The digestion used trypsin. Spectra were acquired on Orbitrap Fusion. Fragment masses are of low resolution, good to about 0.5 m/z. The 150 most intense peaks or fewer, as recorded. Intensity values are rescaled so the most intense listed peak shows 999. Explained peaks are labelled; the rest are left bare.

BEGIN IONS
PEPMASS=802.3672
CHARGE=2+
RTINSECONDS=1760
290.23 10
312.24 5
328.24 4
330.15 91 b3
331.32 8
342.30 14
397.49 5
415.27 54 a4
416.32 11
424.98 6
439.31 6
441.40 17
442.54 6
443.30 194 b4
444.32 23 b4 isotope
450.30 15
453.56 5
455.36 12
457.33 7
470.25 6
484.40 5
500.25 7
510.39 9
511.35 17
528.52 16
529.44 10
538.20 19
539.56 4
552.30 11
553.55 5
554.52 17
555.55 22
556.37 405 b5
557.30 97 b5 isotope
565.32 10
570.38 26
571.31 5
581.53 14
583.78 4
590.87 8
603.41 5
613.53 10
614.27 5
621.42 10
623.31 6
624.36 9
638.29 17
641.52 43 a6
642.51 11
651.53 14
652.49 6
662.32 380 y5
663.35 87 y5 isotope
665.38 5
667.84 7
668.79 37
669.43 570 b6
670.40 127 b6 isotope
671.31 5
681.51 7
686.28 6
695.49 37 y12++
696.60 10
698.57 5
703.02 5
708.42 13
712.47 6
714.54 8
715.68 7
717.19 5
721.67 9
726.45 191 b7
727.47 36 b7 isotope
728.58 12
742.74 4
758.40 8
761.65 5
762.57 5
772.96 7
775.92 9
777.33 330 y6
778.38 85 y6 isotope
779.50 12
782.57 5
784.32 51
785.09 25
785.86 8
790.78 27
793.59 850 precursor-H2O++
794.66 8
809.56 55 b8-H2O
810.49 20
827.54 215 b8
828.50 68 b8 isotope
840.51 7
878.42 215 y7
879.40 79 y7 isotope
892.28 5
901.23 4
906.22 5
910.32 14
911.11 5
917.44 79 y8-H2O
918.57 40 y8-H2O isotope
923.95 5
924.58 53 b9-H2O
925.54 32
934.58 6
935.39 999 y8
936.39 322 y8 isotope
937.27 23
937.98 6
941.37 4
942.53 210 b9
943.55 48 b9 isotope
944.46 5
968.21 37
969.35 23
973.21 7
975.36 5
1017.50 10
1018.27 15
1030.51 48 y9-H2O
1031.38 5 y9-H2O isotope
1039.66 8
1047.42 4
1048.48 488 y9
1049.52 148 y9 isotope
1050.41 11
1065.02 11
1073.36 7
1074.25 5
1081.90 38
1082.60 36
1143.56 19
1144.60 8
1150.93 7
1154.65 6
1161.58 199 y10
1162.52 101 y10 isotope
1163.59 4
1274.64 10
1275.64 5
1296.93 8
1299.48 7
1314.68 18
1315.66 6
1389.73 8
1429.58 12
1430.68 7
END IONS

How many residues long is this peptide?
Residue count: 14.

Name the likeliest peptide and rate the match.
{"DVDIIIGTDPDC(+57.02)DR": "99%"}

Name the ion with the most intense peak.
m/z 935.39 = y8; the last 8 residues (GTDPDCDR), charge 1+.

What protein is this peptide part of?
Phosphoglucomutase (B2M23_05965, A0AAC9W2L6), residues 291 to 304 (other genes whose proteins hold it: 1).

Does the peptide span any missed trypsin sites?
Missed sites: 0.